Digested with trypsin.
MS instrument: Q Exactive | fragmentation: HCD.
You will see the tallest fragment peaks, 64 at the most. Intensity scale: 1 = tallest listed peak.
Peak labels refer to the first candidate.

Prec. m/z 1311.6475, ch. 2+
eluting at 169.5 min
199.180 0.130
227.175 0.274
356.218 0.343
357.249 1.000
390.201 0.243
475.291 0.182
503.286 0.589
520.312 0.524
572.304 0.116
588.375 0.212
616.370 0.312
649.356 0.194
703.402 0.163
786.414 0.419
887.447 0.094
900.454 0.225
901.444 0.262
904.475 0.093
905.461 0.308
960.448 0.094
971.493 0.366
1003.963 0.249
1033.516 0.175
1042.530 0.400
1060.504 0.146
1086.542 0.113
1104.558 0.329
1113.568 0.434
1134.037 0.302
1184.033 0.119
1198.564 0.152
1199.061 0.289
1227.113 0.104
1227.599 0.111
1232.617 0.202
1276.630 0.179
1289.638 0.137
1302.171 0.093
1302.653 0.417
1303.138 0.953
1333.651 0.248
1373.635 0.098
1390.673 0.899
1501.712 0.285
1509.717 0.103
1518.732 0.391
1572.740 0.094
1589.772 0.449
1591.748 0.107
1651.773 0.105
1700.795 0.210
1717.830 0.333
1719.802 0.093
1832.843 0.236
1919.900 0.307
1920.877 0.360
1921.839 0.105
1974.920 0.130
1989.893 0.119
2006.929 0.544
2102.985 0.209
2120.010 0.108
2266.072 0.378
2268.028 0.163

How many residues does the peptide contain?
Peptide length = 24 residues.

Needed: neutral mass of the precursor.
The neutral mass is 2621.280 Da, from (m/z − 1.00728) × 2.

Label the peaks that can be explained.
357.249  y3
520.312  y4
649.356  y5
786.414  y6
900.454  y7
971.493  y8
1042.530  y9
1113.568  y10
1276.630  y11
1333.651  y12
1390.673  y13
1518.732  y14
1589.772  y15
1717.830  y16
1832.843  y17
1919.900  y18
960.448  y18++
2006.929  y19
1003.963  y19++
2120.010  y20
1060.504  y20++
1134.037  y21++
1198.564  y22++
227.175  b2
356.218  b3
503.286  b4
616.370  b5
703.402  b6
905.461  b8
1033.516  b9
1104.558  b10
1232.617  b11
1289.638  b12
1509.717  b14
2102.985  b20
1373.635  y13-NH3
1501.712  y14-NH3
1572.740  y15-NH3
1700.795  y16-NH3
1989.893  y19-NH3
887.447  b8-H2O
1086.542  b10-H2O
199.180  a2
475.291  a4
588.375  a5
1303.138  precursor-NH3++
390.201  int. LEF
1199.061  y22++ isotope

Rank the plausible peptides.
#1 LLEFLSSDQAQGGYAAANHEYPLK (0.99)

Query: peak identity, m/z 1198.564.
m/z 1198.564: y22++, the last 22 residues (EFLSSDQAQGGYAAANHEYPLK), charge 2+.

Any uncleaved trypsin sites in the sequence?
None present.

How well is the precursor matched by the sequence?
The deviation from the calculated m/z of 1311.6454 is +1.6 ppm.

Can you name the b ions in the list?
b2, b3, b4, b5, b6, b8, b9, b10, b11, b12, b14 and b20.